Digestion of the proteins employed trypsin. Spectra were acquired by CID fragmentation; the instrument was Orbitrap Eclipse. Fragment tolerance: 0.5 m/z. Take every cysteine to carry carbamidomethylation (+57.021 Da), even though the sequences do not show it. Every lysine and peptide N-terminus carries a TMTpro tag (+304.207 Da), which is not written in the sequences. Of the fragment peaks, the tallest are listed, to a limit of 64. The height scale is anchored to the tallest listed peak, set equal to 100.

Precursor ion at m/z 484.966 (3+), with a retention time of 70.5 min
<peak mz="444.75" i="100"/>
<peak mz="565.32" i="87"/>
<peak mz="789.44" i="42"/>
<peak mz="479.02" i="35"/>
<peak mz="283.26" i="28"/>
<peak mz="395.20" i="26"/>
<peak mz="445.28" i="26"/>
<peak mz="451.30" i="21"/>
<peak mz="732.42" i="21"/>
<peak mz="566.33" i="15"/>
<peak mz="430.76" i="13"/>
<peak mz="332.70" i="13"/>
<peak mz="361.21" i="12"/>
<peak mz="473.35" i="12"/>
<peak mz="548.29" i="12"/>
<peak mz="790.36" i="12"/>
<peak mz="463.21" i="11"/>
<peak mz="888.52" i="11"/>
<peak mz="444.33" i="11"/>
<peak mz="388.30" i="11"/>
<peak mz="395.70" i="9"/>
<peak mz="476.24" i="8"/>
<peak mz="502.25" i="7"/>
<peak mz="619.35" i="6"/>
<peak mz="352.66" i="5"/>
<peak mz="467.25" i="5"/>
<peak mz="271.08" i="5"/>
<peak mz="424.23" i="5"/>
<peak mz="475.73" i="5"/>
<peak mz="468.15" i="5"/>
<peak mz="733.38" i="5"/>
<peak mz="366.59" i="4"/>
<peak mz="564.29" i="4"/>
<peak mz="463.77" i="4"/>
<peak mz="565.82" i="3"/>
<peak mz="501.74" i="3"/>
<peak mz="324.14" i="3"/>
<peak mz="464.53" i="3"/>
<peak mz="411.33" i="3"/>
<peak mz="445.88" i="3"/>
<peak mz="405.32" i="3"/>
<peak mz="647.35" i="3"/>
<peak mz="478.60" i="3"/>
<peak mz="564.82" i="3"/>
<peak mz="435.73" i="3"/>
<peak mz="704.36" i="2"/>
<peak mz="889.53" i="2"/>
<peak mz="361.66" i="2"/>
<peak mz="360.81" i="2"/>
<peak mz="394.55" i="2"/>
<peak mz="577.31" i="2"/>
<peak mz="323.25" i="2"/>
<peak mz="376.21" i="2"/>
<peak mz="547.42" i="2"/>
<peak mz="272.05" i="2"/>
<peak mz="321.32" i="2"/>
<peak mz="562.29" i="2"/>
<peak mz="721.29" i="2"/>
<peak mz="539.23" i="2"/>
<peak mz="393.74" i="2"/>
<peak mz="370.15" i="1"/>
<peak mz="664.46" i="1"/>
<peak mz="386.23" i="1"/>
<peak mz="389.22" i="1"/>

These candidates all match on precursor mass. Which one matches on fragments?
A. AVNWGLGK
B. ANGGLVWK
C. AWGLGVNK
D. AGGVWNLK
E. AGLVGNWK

C, that is, AWGLGVNK.

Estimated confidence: confident
Peak identities: y1 (451.30), y2 (565.32), y2^2 (283.26), y3 (664.46), y3^2 (332.70), y4^2 (361.21), b1 (376.21), b2 (562.29), b3 (619.35), b4 (732.42), b5 (789.44), b5^2 (395.20), b6 (888.52), b6^2 (444.75), b7^2 (501.74), y2-NH3 (548.29), y3-NH3 (647.35), prec-H2O^3 (479.02), b4 isotope (733.38), b5 isotope (790.36), b6 isotope (889.53)